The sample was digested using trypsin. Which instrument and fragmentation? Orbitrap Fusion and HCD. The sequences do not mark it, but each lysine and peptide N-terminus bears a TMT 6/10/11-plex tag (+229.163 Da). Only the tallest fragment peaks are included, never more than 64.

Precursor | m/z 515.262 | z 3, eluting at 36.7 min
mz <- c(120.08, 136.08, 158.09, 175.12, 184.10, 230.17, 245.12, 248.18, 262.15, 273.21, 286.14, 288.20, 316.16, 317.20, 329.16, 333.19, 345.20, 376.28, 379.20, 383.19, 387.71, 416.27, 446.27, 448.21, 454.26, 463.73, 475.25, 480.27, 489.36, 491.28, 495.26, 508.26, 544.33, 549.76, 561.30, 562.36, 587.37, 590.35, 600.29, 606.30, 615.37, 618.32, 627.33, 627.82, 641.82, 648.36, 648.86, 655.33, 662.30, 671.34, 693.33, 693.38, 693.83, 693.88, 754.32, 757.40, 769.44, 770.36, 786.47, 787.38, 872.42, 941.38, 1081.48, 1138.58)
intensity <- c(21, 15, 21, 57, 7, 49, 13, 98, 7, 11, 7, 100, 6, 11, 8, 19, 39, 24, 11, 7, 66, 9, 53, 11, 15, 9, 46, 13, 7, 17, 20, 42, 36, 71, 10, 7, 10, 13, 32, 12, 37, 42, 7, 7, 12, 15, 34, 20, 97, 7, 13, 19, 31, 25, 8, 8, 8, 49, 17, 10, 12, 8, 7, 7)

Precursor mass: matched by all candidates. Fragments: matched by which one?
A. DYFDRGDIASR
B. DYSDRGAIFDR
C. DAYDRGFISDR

Answer: A
b and y ions matched to peaks: 16 for A, 6 for B and 4 for C.

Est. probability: 99%
Peak annotations: 120.08 is F immonium, 136.08 is Y immonium, 158.09 is y1-NH3+, 175.12 is y1+, 230.17 is cleaved tag, 245.12 is y2-NH3+, 262.15 is y2+, 286.14 is internal GDI, 316.16 is y3-NH3+, 317.20 is a1+, 329.16 is internal DRG, 333.19 is y3+, 345.20 is b1+, 379.20 is y7-NH3++, 387.71 is y7++, 446.27 is y4+, 463.73 is b5++, 480.27 is a2+, 508.26 is b2+, 549.76 is b7++, 561.30 is y5+, 600.29 is y10++, 606.30 is b8++, 618.32 is y6+, 627.33 is a3+, 641.82 is b9++, 655.33 is b3+, 757.40 is y7-NH3+, 770.36 is b4+, 872.42 is y8-NH3+, 1081.48 is b7-NH3+